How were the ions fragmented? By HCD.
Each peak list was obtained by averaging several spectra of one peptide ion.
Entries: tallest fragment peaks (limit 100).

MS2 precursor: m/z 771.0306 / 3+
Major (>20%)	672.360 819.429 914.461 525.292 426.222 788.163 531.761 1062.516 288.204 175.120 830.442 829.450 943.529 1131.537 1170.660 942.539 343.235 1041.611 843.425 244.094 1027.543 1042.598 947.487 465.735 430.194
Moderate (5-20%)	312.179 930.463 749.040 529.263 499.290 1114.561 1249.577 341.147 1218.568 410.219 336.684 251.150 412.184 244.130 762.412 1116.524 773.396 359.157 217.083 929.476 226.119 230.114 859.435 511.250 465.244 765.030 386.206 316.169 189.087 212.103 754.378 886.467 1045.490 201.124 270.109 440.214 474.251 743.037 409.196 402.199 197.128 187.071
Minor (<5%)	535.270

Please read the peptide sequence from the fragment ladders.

Taking the precursor at m/z 771.0306 with its charge of 3+, we get a neutral mass of 2310.070 Da.

Take water plus a proton (19.018) as the start and read the y series from the C-terminus:
y1 175.120: +156.102 = R
y2 312.179: +137.059 = H
y3 426.222: +114.043 = N
y4 525.292: +99.070 = V
y5 672.360: +147.068 = F
y6 819.429: +147.069 = F
y7 947.487: +128.058 = Q
y8 1062.516: +115.029 = D
Spacing between the final y ion and MH+: 1248.56 = residues left unassigned

b ladder as read from the N-terminus, with a proton (1.007) as the base:
b? 230.114: +229.107 = a mass that would fit Q + T
b? 359.157: +129.043 = E
b? 430.194: +71.037 = A
b? 529.263: +99.069 = V
b? 843.425: +314.162 = a mass that would fit K + W
b? 914.461: +71.036 = A
b? 1027.543: +113.082 = L/I
b? 1249.577: +222.034 = residues left unassigned

What the steps support is {229.107}EAV{314.162}AL{222.034}DQFFVNHR; they leave the rest open. Mass does not tell L from I, so L stands for either.

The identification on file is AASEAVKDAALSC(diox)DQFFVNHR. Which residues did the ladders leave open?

AAS accounts for the 229.107 gap (calc. 229.106).
KDA accounts for the 314.162 gap (calc. 314.159).
SC(diox) accounts for the 222.034 gap (calc. 222.031).
Its calculated mass is 2310.070 Da, and the precursor gives 2310.070.

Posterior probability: 0.99
Fragment annotation: 175.120 y1, 187.071 int DA, 189.087 int SE-CO, 201.124 int LS, 212.103 b3-H2O, 217.083 int SE, 230.114 b3, 244.094 int DQ, 244.130 int KD, 312.179 y2, 336.684 y5 2+, 341.147 b4-H2O, 359.157 b4, 386.206 int KDAA, 402.199 a5, 409.196 y3-NH3, 410.219 y6 2+, 412.184 b5-H2O, 426.222 y3, 430.194 b5, 465.735 y7-NH3 2+, 474.251 y7 2+, 511.250 b6-H2O, 525.292 y4, 529.263 b6, 531.761 y8 2+, 672.360 y5, 754.378 b8-H2O, 765.030 p-H2O 3+, 819.429 y6, 843.425 b9, 886.467 a10, 914.461 b10, 930.463 y7-NH3, 947.487 y7, 1027.543 b11, 1045.490 y8-NH3, 1062.516 y8, 1249.577 b13